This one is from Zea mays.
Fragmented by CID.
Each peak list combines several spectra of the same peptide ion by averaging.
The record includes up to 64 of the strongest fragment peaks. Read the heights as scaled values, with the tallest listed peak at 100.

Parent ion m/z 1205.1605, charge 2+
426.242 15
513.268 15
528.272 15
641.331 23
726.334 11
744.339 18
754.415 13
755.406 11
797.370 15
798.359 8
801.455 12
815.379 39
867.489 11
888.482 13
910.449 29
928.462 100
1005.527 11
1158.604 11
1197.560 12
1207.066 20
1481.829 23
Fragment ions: 426.242: y4 | 513.268: y5 | 528.272: b6 | 641.331: y6 | 726.334: b8-H2O | 744.339: b8 | 754.415: y7 | 755.406: y7 13C | 797.370: b9-H2O | 798.359: b9-NH3 | 815.379: b9 | 867.489: y8 | 910.449: b10-H2O | 928.462: b10 | 1158.604: y10 | 1481.829: y13
Candidate: AQSVAASEAIPLLQYLIQSGPPR (high)
Modifications: none | Monoisotopic mass: 2408.3064 Da | Backbone bonds with an ion: 10 of 22